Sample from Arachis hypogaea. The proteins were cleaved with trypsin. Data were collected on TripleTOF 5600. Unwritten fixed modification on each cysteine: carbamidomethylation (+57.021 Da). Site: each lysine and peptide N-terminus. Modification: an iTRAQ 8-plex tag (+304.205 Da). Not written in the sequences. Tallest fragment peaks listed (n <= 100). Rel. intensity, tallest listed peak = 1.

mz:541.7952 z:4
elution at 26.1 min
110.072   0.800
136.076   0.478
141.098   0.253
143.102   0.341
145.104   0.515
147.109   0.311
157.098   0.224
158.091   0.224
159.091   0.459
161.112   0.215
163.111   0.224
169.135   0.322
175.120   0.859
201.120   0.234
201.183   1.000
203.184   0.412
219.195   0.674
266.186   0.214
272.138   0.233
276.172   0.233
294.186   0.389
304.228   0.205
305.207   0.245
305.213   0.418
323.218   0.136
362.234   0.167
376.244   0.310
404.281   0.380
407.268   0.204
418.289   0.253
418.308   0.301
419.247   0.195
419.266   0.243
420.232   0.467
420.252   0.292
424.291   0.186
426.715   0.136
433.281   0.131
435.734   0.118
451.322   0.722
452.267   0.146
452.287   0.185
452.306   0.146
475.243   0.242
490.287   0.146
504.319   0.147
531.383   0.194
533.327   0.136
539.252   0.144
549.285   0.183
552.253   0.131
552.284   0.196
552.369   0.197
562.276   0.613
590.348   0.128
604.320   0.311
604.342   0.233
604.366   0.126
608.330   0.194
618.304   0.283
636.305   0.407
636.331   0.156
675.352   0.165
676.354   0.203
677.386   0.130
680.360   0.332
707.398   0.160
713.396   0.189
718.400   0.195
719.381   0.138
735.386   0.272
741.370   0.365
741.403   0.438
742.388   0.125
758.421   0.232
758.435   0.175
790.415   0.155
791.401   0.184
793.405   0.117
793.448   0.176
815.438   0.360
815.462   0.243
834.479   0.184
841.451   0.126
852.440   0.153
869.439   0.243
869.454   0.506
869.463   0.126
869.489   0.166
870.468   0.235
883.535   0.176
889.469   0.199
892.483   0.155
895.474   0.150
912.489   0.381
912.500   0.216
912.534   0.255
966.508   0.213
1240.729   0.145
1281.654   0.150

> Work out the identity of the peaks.
110.072 Imm-H; 158.091 y1-NH3; 159.091 Imm-W; 175.120 y1; 272.138 y2-NH3; 305.213 intact tag; 407.268 int. PPVL; 426.715 b5-NH3 2+; 475.243 y3; 490.287 b2; 562.276 y4; 604.342 b3; 675.352 y5; 741.403 b4; 793.448 b12-NH3 2+; 852.440 b5-NH3; 869.454 b5; 889.469 y7; 966.508 b6

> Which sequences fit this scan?
NANHQPPVLVDLSWNR
How sure: very high, 99%
Competing matches: none

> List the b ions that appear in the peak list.
b2, b3, b4, b5 and b6.

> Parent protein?
Tyrosinase copper-binding domain-containing protein (Ahy_A03g011634, A0A445DRA1), residues 248 to 263 (other genes whose proteins hold it: 1).